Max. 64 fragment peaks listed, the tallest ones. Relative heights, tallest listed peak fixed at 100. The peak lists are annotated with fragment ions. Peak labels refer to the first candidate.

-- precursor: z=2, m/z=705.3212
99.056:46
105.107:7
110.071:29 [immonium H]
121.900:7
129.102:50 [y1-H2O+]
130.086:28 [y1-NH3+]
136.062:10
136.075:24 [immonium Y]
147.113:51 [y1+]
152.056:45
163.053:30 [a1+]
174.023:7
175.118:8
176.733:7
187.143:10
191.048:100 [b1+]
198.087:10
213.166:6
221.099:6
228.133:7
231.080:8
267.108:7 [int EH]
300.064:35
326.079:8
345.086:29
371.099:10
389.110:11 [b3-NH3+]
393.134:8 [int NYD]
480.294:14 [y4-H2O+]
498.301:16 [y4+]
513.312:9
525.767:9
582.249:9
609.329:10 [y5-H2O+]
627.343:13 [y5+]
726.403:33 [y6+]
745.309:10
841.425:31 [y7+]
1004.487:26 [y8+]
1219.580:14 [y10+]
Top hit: (+43.01)-M(+15.99)TNYDVEHTIK [very strong, 99%]
PTMs: carbamylation on the N-terminus and oxidation on M1
Elemental formula: C59H92N16O22S
Mass error: -1.0 ppm
Intensity explained: 62%
Organism: Homo sapiens
Order not fixed by the main ion series: T2-N3, H8-I10

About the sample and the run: The analysed material came from Homo sapiens. Experimental condition: material: lung tissue; clinical group: adjacent non-tumor lung; method: label-free LC-MS/MS, Q Exactive, basic reversed-phase fractionation; fraction: bRPLC fraction 05. Protease for the digest: trypsin. Fragmentation was carried out by HCD.